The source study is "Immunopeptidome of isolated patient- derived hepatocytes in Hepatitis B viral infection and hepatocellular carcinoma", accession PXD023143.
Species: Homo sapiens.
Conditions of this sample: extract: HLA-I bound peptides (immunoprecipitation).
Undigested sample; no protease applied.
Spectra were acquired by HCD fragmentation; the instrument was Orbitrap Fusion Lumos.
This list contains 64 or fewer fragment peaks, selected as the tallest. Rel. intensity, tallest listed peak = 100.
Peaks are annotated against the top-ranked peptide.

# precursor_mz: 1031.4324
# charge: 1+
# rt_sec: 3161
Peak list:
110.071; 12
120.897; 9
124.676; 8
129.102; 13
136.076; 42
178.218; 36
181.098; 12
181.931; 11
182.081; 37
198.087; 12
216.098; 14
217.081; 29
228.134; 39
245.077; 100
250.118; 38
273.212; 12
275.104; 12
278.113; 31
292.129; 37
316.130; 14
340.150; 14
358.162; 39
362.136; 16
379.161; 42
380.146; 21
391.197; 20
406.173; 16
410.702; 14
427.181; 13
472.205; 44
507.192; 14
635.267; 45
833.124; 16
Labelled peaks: 182.081 = y_1 | 245.077 = b_2 | 358.162 = b_3 | 472.205 = b_4 | 635.267 = b_5 | 379.161 = y_3-H2O | 217.081 = a_2 | 198.087 = internal-QS-H2O | 216.098 = internal-QS | 228.134 = internal-IN | 250.118 = internal-NY-CO | 278.113 = internal-NY | 292.129 = internal-YQ | 391.197 = internal-INY | 406.173 = internal-NYQ | 136.076 = imm. Y
Top hit: DEINYQSY (0.99)
Modified residues: none; Backbone bonds with an ion: 5 of 7; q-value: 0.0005; Species: Homo sapiens; Order not fixed by the main ion series: D1-E2, Q6-S7